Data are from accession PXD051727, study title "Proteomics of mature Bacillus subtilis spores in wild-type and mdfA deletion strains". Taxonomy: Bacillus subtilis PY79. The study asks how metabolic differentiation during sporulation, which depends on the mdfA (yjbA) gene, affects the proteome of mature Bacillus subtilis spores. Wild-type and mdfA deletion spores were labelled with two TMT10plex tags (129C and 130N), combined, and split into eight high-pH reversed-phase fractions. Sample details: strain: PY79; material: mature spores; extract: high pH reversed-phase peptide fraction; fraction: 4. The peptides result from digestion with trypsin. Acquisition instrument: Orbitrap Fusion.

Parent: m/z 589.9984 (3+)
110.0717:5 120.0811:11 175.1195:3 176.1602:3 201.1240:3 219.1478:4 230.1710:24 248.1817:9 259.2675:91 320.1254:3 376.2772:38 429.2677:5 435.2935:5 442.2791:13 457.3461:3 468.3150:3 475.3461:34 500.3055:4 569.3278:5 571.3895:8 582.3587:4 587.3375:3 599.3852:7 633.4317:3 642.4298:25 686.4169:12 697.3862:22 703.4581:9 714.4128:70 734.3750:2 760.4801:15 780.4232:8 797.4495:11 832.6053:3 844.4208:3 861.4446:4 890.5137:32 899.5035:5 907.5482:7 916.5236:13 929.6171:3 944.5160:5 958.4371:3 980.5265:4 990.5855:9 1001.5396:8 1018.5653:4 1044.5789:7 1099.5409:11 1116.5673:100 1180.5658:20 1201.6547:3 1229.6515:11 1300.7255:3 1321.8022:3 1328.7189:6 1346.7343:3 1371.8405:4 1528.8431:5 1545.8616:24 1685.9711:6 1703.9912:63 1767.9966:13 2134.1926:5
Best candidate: [TMT6plex]-RVNDM[Oxidation]FGDIVK[TMT6plex] (prob. 99%)
Modified residues: a TMT 6/10/11-plex tag on the N-terminus, oxidation on M5 and a TMT 6/10/11-plex tag on K11
Elemental formula: C72[13C]8H132N18[15N]2O22S
Precursor error: -1.2 ppm
Species: Bacillus subtilis
Observed mass: 1766.973 Da
Peaks accounted for:
376.2772 y1+
475.3461 y2+
703.4581 y4+
760.4801 y5+
907.5482 y6+
599.3852 b3+
714.4128 b4+
861.4446 b5+
1180.5658 b8+
890.5137 y6-NH3+
990.5855 y7-CH4SO+
468.3150 b2-NH3+
582.3587 b3-NH3+
697.3862 b4-NH3+
797.4495 b5-CH4SO+
844.4208 b5-NH3+
944.5160 b6-CH4SO+
1001.5396 b7-CH4SO+
1116.5673 b8-CH4SO+
1229.6515 b9-CH4SO+
1328.7189 b10-CH4SO+
457.3461 a2+
571.3895 a3+
686.4169 a4+
1767.9966 parent+
320.1254 internal-FGD
120.0811 Imm-F
230.1710 tag ion